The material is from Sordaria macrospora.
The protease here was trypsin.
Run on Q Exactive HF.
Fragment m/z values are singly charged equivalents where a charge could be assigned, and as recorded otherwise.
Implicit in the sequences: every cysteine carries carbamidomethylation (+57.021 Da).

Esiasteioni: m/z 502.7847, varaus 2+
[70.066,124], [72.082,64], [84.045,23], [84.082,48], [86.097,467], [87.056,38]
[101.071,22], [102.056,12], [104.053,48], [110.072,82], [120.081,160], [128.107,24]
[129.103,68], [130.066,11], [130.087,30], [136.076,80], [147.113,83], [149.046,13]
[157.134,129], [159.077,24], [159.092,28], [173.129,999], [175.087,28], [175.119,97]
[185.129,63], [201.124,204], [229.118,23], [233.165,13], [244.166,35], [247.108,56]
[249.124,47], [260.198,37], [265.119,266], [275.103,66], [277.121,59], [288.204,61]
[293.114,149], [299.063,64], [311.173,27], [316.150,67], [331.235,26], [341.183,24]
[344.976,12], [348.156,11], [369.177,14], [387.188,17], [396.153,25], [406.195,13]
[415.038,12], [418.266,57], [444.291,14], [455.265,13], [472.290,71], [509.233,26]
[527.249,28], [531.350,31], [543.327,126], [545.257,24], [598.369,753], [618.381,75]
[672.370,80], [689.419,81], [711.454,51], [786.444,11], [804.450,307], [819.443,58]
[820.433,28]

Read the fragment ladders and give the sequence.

Precursor at m/z 502.7847 and 2+, hence neutral mass 1003.555 Da.

y series from the C-terminal end, starting value H2O + H+ (19.018):
y1 147.113: +128.095 = K
y2 260.198: +113.085 = L/I
y3 331.235: +71.037 = A
y4 418.266: +87.031 = S
y5 531.350: +113.084 = L/I
y6 618.381: +87.031 = S
y7 689.419: +71.038 = A
y8 804.450: +115.031 = D
From the last y ion up to MH+: 200.11 = perhaps L/I + S, or T + V (order unknown)

Starting from a proton (1.007), the b series reads from the N-terminus:
b2 201.124: +200.117 = perhaps L/I + S, or T + V (order unknown)
b3 316.150: +115.026 = D
b4 387.188: +71.038 = A

Reading, N- to C-terminus: (200.117 Da)DASLSALK (unresolved stretches are given as masses). Each L may be isoleucine.

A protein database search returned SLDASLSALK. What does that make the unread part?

The gap of 200.117 is SL, calculated 200.116.
Its calculated mass is 1003.555 Da, and the precursor gives 1003.555.

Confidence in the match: 0.99
Marked peaks: immonium K-NH3 = 84.08 | immonium L/I = 86.10 | y1-H2O = 129.10 | y1-NH3 = 130.09 | y1 = 147.11 | internal-AL-CO = 157.13 | internal-AS = 159.08 | a2 = 173.13 | internal-AL = 185.13 | b2 = 201.12 | internal-LD = 229.12 | y2 = 260.20 | b3 = 316.15 | y3 = 331.24 | b4-H2O = 369.18 | b4 = 387.19 | y4 = 418.27 | y5 = 531.35 | y6 = 618.38 | y7 = 689.42 | y8-H2O = 786.44 | y8 = 804.45